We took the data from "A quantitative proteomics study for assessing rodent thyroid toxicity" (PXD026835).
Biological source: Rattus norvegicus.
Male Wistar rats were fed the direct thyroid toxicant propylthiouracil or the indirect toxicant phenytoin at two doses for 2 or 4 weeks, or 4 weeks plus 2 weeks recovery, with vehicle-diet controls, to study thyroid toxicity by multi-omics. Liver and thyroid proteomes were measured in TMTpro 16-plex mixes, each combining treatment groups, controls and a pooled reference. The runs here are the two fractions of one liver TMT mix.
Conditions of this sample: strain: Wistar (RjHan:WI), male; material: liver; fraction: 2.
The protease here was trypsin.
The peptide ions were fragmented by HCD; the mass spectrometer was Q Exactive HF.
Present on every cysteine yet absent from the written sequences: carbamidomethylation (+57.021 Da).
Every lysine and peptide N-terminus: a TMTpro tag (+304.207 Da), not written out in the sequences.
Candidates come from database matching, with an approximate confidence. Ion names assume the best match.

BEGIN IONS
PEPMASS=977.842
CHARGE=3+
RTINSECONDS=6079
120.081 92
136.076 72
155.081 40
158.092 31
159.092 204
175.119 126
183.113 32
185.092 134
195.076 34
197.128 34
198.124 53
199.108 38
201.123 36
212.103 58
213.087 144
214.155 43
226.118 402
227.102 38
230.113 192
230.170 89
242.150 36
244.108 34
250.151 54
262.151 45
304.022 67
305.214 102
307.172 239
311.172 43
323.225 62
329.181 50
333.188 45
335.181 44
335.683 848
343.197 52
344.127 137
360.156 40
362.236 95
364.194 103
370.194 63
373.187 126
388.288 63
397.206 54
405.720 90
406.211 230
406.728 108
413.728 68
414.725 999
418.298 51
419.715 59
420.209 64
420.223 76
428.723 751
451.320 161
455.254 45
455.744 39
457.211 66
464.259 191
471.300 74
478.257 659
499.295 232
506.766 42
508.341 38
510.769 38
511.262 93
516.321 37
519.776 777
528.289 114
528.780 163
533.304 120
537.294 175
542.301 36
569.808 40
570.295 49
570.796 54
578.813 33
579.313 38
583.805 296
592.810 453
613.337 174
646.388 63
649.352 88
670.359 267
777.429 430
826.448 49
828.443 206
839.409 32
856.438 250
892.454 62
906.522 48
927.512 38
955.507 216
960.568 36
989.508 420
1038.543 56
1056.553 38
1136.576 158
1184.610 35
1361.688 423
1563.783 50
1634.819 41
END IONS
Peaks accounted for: 120.081 = immonium F, 158.092 = y1-NH3, 159.092 = immonium W, 175.119 = y1, 183.113 = internal-VT-H2O, 185.092 = internal-PD-CO, 198.124 = internal-PQ-CO, 199.108 = internal-TP, 201.123 = internal-VT, 212.103 = internal-TQ-H2O, 213.087 = internal-PD, 214.155 = internal-QI-CO, 226.118 = internal-PQ, 230.113 = internal-TQ, 242.150 = internal-QI, 244.108 = internal-GW, 250.151 = b2^2, 262.151 = y2, 305.214 = cleaved tag, 307.172 = b3^2, 311.172 = internal-VTQ-H2O, 329.181 = internal-VTQ, 333.188 = y3, 335.683 = b4^2, 343.197 = internal-TQI, 344.127 = internal-PDM, 360.156 = internal-FPD, 362.236 = b1, 373.187 = internal-PQF, 419.715 = b5-H2O^2, 420.209 = b5-NH3^2, 420.223 = y4, 428.723 = b5^2, 457.211 = internal-PDMI, 471.300 = a2, 478.257 = b6^2, 499.295 = b2, 519.776 = b7-H2O^2, 528.780 = b7^2, 533.304 = y5, 570.295 = internal-PDMIL, 583.805 = b8-H2O^2, 592.810 = b8^2, 613.337 = b3, 646.388 = y6, 649.352 = b9^2, 670.359 = b4, 777.429 = y7, 828.443 = a5, 839.409 = b5-NH3, 856.438 = b5, 892.454 = y8, 927.512 = a6, 955.507 = b6, 989.508 = y9, 1038.543 = y19^2, 1056.553 = b7, 1136.576 = y10, 1184.610 = b8, 1361.688 = y12, 1563.783 = y14, 1634.819 = y15
Candidate: GHNGWVTQIATTPQFPDMILSASR 99%
Mods: only the fixed ones
Elemental formula: C124[13C]7H204N34[15N]2O38S
Share of listed intensity explained: 74%
Bond coverage: 21 of 23
Stretches of unproven order: P13-Q14